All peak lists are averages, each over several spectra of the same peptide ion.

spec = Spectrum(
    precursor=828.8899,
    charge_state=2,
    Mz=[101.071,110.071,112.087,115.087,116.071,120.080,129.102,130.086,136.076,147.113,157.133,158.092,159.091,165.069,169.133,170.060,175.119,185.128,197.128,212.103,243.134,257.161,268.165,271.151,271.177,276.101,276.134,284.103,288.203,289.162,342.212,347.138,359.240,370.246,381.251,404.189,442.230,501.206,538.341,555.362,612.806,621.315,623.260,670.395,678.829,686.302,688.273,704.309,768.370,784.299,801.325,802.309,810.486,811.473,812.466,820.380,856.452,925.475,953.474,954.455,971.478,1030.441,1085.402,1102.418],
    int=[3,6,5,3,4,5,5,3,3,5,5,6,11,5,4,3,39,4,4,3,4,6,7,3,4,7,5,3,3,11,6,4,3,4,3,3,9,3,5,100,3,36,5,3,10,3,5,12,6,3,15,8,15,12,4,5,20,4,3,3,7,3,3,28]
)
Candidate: WNN(deam)NRN(deam)GEDPVAIR (confident, 98%)
Modifications: deamidation on N3 and deamidation on N6; Intensity explained: 66%; Order taken from the database: W1-N2, N4-R5, G7-E8, P10-V11
Marked peaks: 555.362: y5; 175.119: y1; 621.315: y11²⁺; 1102.418: b9; 856.452: y8; 801.325: b6; 159.091: Imm-W; 678.829: y12²⁺; 971.478: y9; 268.165: int. PVA; 158.092: y1-NH3; 342.212: y3-NH3; 820.380: prec-NH3²⁺; 112.087: Imm-R-NH3; 157.133: int. AI-CO; 169.133: int. PV-CO; 185.128: int. AI; 271.177: y2-NH3; 197.128: int. PV; 359.240: y3; 501.206: int. N(deam)NRN(deam); 686.302: b5; 953.474: y9-H2O; 1085.402: b9-NH3; 954.455: y9-NH3; 288.203: y2; 284.103: b2-NH3; 271.151: int. NR; 381.251: int. PVAI; 784.299: b6-NH3; 670.395: y6; 612.806: y11-NH3²⁺

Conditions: Sample species: Escherichia coli. The experiment used HCD for fragmentation.